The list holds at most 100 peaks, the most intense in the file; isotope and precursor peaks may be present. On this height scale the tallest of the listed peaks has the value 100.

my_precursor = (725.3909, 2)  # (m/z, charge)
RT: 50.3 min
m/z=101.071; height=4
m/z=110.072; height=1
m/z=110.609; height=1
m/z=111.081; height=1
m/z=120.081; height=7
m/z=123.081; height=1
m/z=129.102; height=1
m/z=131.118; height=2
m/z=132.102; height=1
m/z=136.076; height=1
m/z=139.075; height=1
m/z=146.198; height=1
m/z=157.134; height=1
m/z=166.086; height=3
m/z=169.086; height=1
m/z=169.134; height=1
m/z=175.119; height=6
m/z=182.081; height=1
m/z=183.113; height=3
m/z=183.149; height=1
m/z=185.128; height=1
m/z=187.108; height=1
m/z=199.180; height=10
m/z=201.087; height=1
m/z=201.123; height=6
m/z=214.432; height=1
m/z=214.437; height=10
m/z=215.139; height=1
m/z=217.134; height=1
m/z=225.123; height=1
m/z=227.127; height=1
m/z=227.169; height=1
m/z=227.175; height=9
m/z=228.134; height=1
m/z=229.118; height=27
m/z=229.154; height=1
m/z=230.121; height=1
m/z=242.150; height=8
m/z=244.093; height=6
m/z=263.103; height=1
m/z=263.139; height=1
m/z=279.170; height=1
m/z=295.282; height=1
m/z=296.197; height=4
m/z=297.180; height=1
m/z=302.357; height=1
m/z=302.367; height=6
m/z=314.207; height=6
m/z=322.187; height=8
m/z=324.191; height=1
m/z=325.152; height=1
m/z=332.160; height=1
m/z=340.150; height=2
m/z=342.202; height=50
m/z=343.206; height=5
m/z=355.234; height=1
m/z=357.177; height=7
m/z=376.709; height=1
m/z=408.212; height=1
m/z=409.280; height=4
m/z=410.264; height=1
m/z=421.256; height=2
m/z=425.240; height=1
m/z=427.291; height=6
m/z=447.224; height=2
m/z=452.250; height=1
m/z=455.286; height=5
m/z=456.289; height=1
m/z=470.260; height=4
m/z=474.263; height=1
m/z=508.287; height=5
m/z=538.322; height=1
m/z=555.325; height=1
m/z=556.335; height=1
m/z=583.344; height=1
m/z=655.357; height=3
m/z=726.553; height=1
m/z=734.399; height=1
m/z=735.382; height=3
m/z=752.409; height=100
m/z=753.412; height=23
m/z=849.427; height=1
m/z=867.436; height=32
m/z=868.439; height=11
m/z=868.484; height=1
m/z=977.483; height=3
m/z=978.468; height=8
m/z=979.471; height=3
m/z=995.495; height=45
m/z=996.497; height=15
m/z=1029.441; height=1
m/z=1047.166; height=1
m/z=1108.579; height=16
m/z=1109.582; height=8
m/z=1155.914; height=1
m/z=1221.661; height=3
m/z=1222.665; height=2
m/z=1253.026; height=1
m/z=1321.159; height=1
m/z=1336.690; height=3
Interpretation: LDLLQDPFSVFR, 99%
Molecular formula: C68H104N16O19
Monoisotopic mass: 1448.7664 Da
Precursor error: +0.6 ppm
Cleavages seen: 11 of 11
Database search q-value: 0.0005
Observed mass: 1448.767 Da
Order not fixed by the main ion series: none
Matched peaks: immonium Q = 101.071; immonium F = 120.081; y1 = 175.119; int SV = 187.108; int LL-CO = 199.180; a2 = 201.123; int LL = 227.175; b2 = 229.118; b2 M+1 = 230.121; int LQ = 242.150; int QD = 244.093; a3 = 314.207; y2 = 322.187; b3-H2O = 324.191; int PFS = 332.160; b3 = 342.202; b3 M+1 = 343.206; int LLQ = 355.234; int LQD = 357.177; y6++ = 376.709; y3 = 421.256; a4 = 427.291; b4 = 455.286; b4 M+1 = 456.289; int DLLQ = 470.260; y4 = 508.287; b5 = 583.344; y5 = 655.357; y6-H2O = 734.399; y6-NH3 = 735.382; y6 = 752.409; y6 M+1 = 753.412; y7-H2O = 849.427; y7 = 867.436; y7 M+1 = 868.439; y8-H2O = 977.483; y8-NH3 = 978.468; y8-NH3 M+1 = 979.471; y8 = 995.495; y8 M+1 = 996.497; y9 = 1108.579; y9 M+1 = 1109.582; y10 = 1221.661; y10 M+1 = 1222.665; y11 = 1336.690

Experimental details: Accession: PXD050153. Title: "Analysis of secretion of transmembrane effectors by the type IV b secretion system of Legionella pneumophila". The sample was obtained from Legionella pneumophila. enzyme=trypsin. The peptide ions were fragmented by HCD; the mass spectrometer was Q Exactive.